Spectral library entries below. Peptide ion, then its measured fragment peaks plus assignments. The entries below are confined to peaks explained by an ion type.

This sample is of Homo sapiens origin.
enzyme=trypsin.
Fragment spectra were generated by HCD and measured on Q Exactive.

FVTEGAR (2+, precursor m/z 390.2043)
101.071:6 (internal GA-28)
120.081:94 (imm(F))
129.065:7 (internal GA)
158.092:5 (y(1)-17)
175.118:20 (y(1))
201.123:3 (internal VT)
203.101:2 (internal TE-28)
219.148:72 (a(2))
231.096:3 (internal TE)
247.143:11 (b(2))
286.150:5 (y(3)-17)
303.176:21 (y(3))
307.665:5 (y(6)-18^2+)
381.201:3 (p-18^2+)
414.207:2 (y(4)-18)
432.217:12 (y(4))
515.255:2 (y(5)-18)
516.239:4 (b(5)-18)
533.266:100 (y(5))
614.320:4 (y(6)-18)
632.334:11 (y(6))
Confidence: almost certain, 99%

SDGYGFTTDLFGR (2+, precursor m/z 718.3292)
120.081:31 (imm(F))
136.075:68 (imm(Y))
175.071:9 (a(2))
175.119:13 (y(1))
177.102:4 (internal GF-28)
193.097:33 (internal GY-28)
203.066:31 (b(2))
205.097:4 (internal GF)
221.092:13 (internal GY)
232.140:18 (y(2))
233.163:6 (internal LF-28)
242.076:5 (b(3)-18)
260.087:56 (b(3))
261.158:4 (internal LF)
278.113:8 (internal GYG)
379.208:15 (y(3))
395.155:26 (a(4))
405.138:3 (b(4)-18)
423.149:4 (b(4))
462.160:8 (b(5)-18)
480.175:4 (b(5))
492.291:24 (y(4))
498.251:4 (y(9)-18^2+)
607.318:15 (y(5))
708.365:31 (y(6))
709.813:4 (p-17^2+)
809.412:75 (y(7))
956.481:32 (y(8))
995.492:7 (y(9)-18)
1013.502:100 (y(9))
1176.567:7 (y(10))
1233.589:8 (y(11))
Confidence: almost certain, 99%

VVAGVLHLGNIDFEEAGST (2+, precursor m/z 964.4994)
102.055:32 (y(1)-18)
110.071:39 (imm(H))
120.066:21 (y(1))
120.081:94 (imm(F))
145.060:20 (internal GS)
171.149:100 (a(2))
189.086:53 (y(2)-18)
199.143:90 (b(2))
207.097:37 (y(2))
216.097:29 (internal AGS)
228.132:25 (internal NI)
235.108:19 (internal DF-28)
246.107:41 (y(3)-18)
258.109:15 (internal EAG)
259.091:36 (internal EE)
263.102:26 (internal DF)
270.180:19 (b(3))
277.117:33 (internal FE)
312.118:17 (internal EEA-18)
317.145:50 (y(4)-18)
327.201:35 (b(4))
330.129:27 (internal EEA)
335.155:23 (y(4))
392.144:23 (internal DFE)
406.160:31 (internal FEE)
426.271:22 (b(5))
464.197:16 (y(5))
521.185:21 (internal DFEE)
594.838:34 (b(12)^2+)
676.416:31 (b(7))
732.894:34 (b(14)^2+)
789.499:41 (b(8))
797.409:23 (b(15)^2+)
960.556:32 (b(10))
1073.645:70 (b(11))
1188.674:76 (b(12))
1335.734:43 (b(13))
1464.781:53 (b(14))
1593.825:47 (b(15))
1664.862:20 (b(16))
Confidence: highly likely, 90%